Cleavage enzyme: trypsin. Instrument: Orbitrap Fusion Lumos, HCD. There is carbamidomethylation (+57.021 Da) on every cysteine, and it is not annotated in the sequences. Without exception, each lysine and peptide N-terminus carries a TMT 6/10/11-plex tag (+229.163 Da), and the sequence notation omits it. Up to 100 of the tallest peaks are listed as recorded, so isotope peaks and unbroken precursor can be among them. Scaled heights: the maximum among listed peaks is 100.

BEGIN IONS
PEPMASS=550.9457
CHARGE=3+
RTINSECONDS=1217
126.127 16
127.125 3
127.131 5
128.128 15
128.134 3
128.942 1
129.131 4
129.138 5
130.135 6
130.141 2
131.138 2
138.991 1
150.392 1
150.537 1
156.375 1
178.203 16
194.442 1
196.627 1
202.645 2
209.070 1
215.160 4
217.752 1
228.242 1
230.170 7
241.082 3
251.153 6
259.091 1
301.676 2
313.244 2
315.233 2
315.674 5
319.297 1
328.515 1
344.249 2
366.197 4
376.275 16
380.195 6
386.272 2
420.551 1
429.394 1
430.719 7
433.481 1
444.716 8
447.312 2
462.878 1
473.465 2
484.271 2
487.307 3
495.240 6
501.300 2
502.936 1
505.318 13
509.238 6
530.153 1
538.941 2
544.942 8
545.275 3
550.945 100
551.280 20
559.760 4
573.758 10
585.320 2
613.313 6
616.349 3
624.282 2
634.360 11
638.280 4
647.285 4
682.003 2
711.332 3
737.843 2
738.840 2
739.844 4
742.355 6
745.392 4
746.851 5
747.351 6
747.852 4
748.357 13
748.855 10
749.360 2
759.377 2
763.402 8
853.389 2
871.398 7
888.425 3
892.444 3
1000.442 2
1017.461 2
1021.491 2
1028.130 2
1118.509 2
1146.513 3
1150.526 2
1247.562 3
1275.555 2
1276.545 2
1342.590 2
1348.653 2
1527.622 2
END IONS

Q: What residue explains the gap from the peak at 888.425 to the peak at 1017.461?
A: The two peaks differ by 129.036; this matches glutamate (E), residue mass 129.043.

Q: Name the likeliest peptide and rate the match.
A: RDEEEEEEK (99%)

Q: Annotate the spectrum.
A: 126.13 reporter ion, 127.13 reporter ion, 127.13 reporter ion, 128.13 reporter ion, 128.13 reporter ion, 129.13 reporter ion, 129.14 reporter ion, 130.14 reporter ion, 130.14 reporter ion, 131.14 reporter ion, 230.17 intact tag, 241.08 EE-H2O internal, 251.15 b(2)++, 259.09 EE internal, 315.67 b(3)++, 376.28 y(1), 380.20 b(4)++, 386.27 b(1), 444.72 b(5)++, 484.27 b(2)-NH3, 487.31 y(2)-H2O, 501.30 b(2), 505.32 y(2), 509.24 b(6)++, 544.94 p-H2O+++, 545.28 p-H2O+++ iso1, 550.95 p+++, 551.28 p+++ iso1, 573.76 b(7)++, 613.31 b(3)-NH3, 616.35 y(3)-H2O, 624.28 y(8)-H2O++, 634.36 y(3), 638.28 b(8)++, 742.36 b(4)-NH3, 745.39 y(4)-H2O, 759.38 b(4), 763.40 y(4), 871.40 b(5)-NH3, 888.43 b(5), 892.44 y(5), 1000.44 b(6)-NH3, 1017.46 b(6), 1021.49 y(6), 1118.51 a(7), 1146.51 b(7), 1150.53 y(7), 1247.56 a(8), 1275.56 b(8)

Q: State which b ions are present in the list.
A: b1, b2, b3, b4, b5, b6, b7 and b8.